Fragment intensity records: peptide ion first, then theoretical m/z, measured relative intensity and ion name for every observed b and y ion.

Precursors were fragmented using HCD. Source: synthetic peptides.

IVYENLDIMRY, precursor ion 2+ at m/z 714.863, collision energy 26
182.081   90 "y1" / 213.160   470 "b2" / 338.182   90 "y2"
376.223   80 "b3" / 469.223   130 "y3" / 505.266   60 "b4"
582.307   110 "y4" / 608.787   280 "y9 2+" / 619.309   40 "b5"
624.326   80 "b10 2+" / 658.321   40 "y10 2+" / 697.334   370 "y5"
732.393   50 "b6" / 810.418   120 "y6" / 847.420   40 "b7"
924.461   360 "y7" / 1053.503   320 "y8" / 1216.567   999 "y9"
1315.635   80 "y10"

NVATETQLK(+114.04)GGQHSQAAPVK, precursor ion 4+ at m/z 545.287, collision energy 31
147.113   320 "y1" / 214.119   519 "b2" / 246.181   40 "y2"
285.156   110 "b3" / 343.234   500 "y3" / 414.271   90 "y4"
419.233   90 "y8 2+" / 441.237   60 "y12 3+" / 478.932   60 "y13 3+"
485.308   90 "y5" / 511.773   110 "y10 2+" / 540.283   999 "y11 2+"
555.301   150 "y15 3+" / 588.959   40 "b16 3+" / 598.315   80 "y16 3+"
613.367   90 "y6" / 631.997   180 "y17 3+" / 655.676   160 "y18 3+"
661.352   879 "y12 2+" / 700.399   290 "y7" / 717.894   699 "y13 2+"
781.924   210 "y14 2+" / 832.447   749 "y15 2+" / 837.458   130 "y8"
896.969   290 "y16 2+" / 947.492   90 "y17 2+" / 1022.538   50 "y10"
1079.559   230 "y11" / 1321.697   70 "y12"

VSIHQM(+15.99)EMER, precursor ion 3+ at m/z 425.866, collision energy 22
175.119   20 "y1" / 187.108   60 "b2" / 304.162   20 "y2"
421.197   10 "b7 2+" / 435.202   30 "y3" / 488.702   200 "y7 2+"
545.244   290 "y8 2+" / 564.245   30 "y4" / 588.760   999 "y9 2+"
711.280   20 "y5" / 839.339   40 "y6"

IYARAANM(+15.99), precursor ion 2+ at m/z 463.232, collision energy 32
166.053   260 "y1" / 277.155   130 "b2" / 280.096   100 "y2"
422.170   10 "y4" / 504.293   90 "b4" / 575.330   50 "b5"
578.271   80 "y5" / 646.367   130 "b6" / 649.309   999 "y6"
760.410   320 "b7" / 812.372   759 "y7"

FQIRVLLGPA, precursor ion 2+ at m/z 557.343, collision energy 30
187.108   999 "y2" / 244.129   609 "y3" / 276.134   140 "b2"
357.213   70 "y4" / 389.218   20 "b3" / 464.292   40 "b8 2+"
545.319   60 "b4" / 644.388   60 "b5" / 725.467   90 "y7"
757.472   260 "b6" / 838.551   290 "y8" / 870.556   619 "b7"
927.577   909 "b8" / 966.609   20 "y9"

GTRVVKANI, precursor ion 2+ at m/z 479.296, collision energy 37
132.102   130 "y1" / 159.076   100 "b2" / 246.145   200 "y2"
257.161   10 "b5 2+" / 315.178   340 "b3" / 317.182   10 "y3"
321.208   50 "b6 2+" / 356.727   460 "b7 2+" / 413.748   170 "b8 2+"
414.246   949 "b4" / 445.277   60 "y4" / 513.314   999 "b5"
544.345   30 "y5" / 641.409   909 "b6" / 643.414   10 "y6"
712.446   440 "b7" / 826.489   130 "b8"

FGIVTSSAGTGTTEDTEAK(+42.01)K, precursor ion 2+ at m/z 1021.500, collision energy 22
147.113   110 "y1" / 317.218   70 "y2" / 318.181   310 "b3"
417.250   280 "b4" / 518.297   240 "b5" / 605.329   110 "b6"
618.346   110 "y5" / 692.361   80 "b7" / 733.373   130 "y6"
762.855   140 "y15 2+" / 763.398   230 "b8" / 813.379   260 "y16 2+"
862.415   150 "y7" / 862.913   450 "y17 2+" / 919.455   130 "y18 2+"
921.468   260 "b10" / 963.463   100 "y8" / 1121.532   539 "y10"
1222.580   350 "y11" / 1279.601   999 "y12" / 1350.638   509 "y13"
1437.670   430 "y14" / 1524.702   390 "y15" / 1625.750   609 "y16"

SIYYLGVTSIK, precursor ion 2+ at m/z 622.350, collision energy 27
147.113   30 "y1" / 201.123   360 "b2" / 260.197   10 "y2"
347.229   50 "y3" / 364.187   290 "b3" / 448.277   100 "y4"
522.292   130 "y9 2+" / 527.250   110 "b4" / 547.345   60 "y5"
604.366   639 "y6" / 640.334   20 "b5" / 697.356   10 "b6"
717.451   609 "y7" / 880.514   529 "y8" / 1043.577   999 "y9"

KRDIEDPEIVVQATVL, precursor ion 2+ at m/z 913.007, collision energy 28
231.170   140 "y2" / 285.203   20 "b2" / 332.218   50 "y3"
403.255   40 "y4" / 492.243   70 "b8 2+" / 513.314   90 "b4"
531.314   130 "y5" / 548.785   280 "b9 2+" / 598.320   509 "b10 2+"
630.382   60 "y6" / 642.357   110 "b5" / 647.854   390 "b11 2+"
711.883   509 "b12 2+" / 747.402   579 "b13 2+" / 757.384   999 "b6"
797.925   579 "b14 2+" / 847.460   370 "b15 2+" / 854.437   20 "b7"
983.479   140 "b8" / 1068.630   100 "y10" / 1096.563   240 "b9"
1195.632   300 "b10" / 1294.700   250 "b11" / 1422.759   60 "b12"
1493.796   30 "b13"

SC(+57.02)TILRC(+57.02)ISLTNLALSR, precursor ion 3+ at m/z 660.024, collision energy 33
175.119   382 "y1" / 248.070   309 "b2" / 262.151   118 "y2"
349.118   118 "b3" / 375.235   162 "y3" / 446.272   455 "y4"
546.270   88 "b9 2+" / 559.356   235 "y5" / 673.399   485 "y6"
702.393   220 "y12 2+" / 731.387   103 "b6" / 758.935   294 "y13 2+"
766.900   88 "b13 2+" / 774.447   735 "y7" / 815.477   382 "y14 2+"
858.960   88 "b15 2+" / 866.001   999 "y15 2+" / 887.531   176 "y8"
891.418   162 "b7" / 974.563   353 "y9" / 1004.502   132 "b8"
1091.534   191 "b9" / 1204.618   118 "b10"

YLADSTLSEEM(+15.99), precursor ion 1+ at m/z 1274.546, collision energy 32
166.053   579 "y1" / 277.155   939 "b2" / 295.096   739 "y2"
348.192   190 "b3" / 424.138   150 "y3" / 463.219   999 "b4"
511.170   739 "y4" / 550.251   220 "b5" / 624.255   400 "y5"
651.298   350 "b6" / 725.302   100 "y6" / 764.383   230 "b7"
851.415   90 "b8"